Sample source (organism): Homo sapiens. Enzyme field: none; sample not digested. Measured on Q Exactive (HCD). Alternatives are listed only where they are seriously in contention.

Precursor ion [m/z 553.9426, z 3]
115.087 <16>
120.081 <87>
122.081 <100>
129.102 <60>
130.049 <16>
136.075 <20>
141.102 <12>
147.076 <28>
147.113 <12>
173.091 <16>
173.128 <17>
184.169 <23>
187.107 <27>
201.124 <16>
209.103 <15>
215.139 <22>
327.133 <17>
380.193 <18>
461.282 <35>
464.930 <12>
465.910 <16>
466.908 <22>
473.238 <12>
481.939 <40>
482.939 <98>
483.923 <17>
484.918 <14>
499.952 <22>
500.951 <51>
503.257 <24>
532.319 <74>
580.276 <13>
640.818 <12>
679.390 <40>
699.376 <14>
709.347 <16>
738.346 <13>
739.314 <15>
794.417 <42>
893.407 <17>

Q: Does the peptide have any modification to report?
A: Negative.

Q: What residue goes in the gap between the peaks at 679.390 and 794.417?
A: Measured gap 115.027 versus residue mass 115.027: a match to aspartate (D).

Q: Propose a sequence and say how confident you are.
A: {"LEHAESAQDFASRAK": "99%"}

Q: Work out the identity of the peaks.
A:
147.11 y1
461.28 y4
532.32 y5
679.39 y6
794.42 y7
640.82 y12++
709.35 y13++
380.19 b3
580.28 b5
738.35 b7
129.10 y1-H2O
201.12 y2-NH3
215.14 a2
120.08 F immonium

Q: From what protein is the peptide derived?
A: Vacuole membrane protein 1 (VMP1, Q96GC9), residues 231 to 245.